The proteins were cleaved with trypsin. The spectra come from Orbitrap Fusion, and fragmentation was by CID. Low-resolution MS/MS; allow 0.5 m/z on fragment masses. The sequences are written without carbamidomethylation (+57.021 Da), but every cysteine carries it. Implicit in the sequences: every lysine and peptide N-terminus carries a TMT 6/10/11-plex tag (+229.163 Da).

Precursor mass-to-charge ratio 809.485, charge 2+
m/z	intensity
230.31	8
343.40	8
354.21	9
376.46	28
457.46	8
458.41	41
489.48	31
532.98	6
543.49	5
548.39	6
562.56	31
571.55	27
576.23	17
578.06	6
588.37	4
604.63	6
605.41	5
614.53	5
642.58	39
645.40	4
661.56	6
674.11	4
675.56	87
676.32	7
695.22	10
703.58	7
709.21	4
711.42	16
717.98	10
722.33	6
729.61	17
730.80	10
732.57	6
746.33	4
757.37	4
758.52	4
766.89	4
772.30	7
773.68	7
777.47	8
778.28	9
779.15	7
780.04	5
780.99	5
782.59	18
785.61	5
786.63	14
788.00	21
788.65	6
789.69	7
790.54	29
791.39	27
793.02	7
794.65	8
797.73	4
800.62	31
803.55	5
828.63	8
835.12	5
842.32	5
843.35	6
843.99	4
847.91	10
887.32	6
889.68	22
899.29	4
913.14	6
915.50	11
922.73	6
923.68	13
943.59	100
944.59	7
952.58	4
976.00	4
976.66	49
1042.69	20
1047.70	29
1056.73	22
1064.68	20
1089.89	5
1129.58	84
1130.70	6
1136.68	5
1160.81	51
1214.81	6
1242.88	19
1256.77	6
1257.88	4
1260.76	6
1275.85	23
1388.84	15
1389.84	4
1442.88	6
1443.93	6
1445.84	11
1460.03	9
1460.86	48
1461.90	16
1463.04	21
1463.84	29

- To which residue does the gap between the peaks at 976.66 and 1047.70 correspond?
  The gap is 71.04, which matches alanine (A), residue mass 71.04.

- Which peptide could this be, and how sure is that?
  LDLASVDLWK
Confidence in the match: 99%

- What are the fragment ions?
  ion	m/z
y1	376.46
y2	562.56
y3	675.56
y4	790.54
y5	889.68
y6	976.66
y7	1047.70
y8	1160.81
y9	1275.85
b1	343.40
b2	458.41
b3	571.55
b4	642.58
b5	729.61
b6	828.63
b7	943.59
b8	1056.73
b9	1242.88
a3	543.49
a4	614.53
a9	1214.81
prec-H2O++	800.62
b5 iso1	730.80
b7 iso1	944.59

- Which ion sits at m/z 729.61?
  The peak at m/z 729.61 comes from b5, that is, the first 5 residues (LDLAS), charge 1+.

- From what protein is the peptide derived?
  Cerebral dopamine neurotrophic factor (Cdnf, Q8CC36), residues 132 to 141.

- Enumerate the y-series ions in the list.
  y1, y2, y3, y4, y5, y6, y7, y8 and y9.

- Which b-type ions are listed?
  b1, b2, b3, b4, b5, b6, b7, b8 and b9.